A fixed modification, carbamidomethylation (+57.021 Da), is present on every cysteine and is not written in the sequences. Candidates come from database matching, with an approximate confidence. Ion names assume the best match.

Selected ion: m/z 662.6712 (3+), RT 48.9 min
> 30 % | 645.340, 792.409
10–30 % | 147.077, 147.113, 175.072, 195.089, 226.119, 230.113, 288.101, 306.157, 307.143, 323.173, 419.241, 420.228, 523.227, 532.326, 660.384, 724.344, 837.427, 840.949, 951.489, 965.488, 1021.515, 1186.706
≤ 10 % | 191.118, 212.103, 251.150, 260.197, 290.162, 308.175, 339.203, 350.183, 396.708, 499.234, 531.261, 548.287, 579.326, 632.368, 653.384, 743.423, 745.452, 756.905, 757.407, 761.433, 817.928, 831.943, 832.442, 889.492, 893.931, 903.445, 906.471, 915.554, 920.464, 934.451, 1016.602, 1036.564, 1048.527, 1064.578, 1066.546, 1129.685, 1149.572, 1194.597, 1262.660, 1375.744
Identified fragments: 147.077 is a(2), 147.113 is y(1), 175.072 is b(2), 212.103 is int QT-H2O, 226.119 is int PQ, 230.113 is int QT, 251.150 is int HL, 288.101 is b(3)-H2O, 306.157 is int PAH, 307.143 is y(2), 323.173 is y(5)(2+), 339.203 is int PQL, 396.708 is y(6)(2+), 419.241 is int PAHL, 420.228 is y(3), 499.234 is int PQLC, 531.261 is y(4)-NH3, 532.326 is int PAHLL, 548.287 is y(4), 645.340 is y(5), 660.384 is int PAHLLQ, 724.344 is b(7), 756.905 is y(12)(2+), 757.407 is y(12)(2+) M+1, 792.409 is y(6), 832.442 is y(14)-NH3(2+), 837.427 is b(8), 840.949 is y(14)(2+), 903.445 is y(7)-NH3, 906.471 is y(15)(2+), 920.464 is y(7), 965.488 is b(9), 1021.515 is y(8), 1048.527 is b(10)-H2O, 1066.546 is b(10), 1149.572 is y(9), 1194.597 is b(11), 1262.660 is y(10), 1375.744 is y(11)
Rank 1: SSMPAHLLQTQFPQLCK (confident, 99%)
Formula: C87H140N24O25S2; Monoisotopic mass: 1984.9863 Da; Precursor mass error: +2.8 ppm; Backbone bonds with an ion: 14 of 16; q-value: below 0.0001; From protein: Photorhabdus luminescens subsp. laumondii TTO1 complete genome segment 15/17 (plu4226, Q7MZQ1); Position in protein: 359-375; Taxon: Photorhabdus laumondii; Measured neutral mass: 1984.992 Da; Residues whose order the peaks leave open: P4-A5

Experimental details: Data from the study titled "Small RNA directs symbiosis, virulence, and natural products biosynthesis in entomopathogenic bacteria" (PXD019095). The sample originates from Photorhabdus laumondii. The study examines how the Hfq-dependent small RNA ArcZ controls specialized metabolite production in entomopathogenic bacteria by base-pairing with the mRNA of the repressor HexA. Label-free proteomics of bacterial cell pellets was used alongside transcriptomics to describe the regulon. Digestion: trypsin. Tandem mass spectra were obtained on Q Exactive.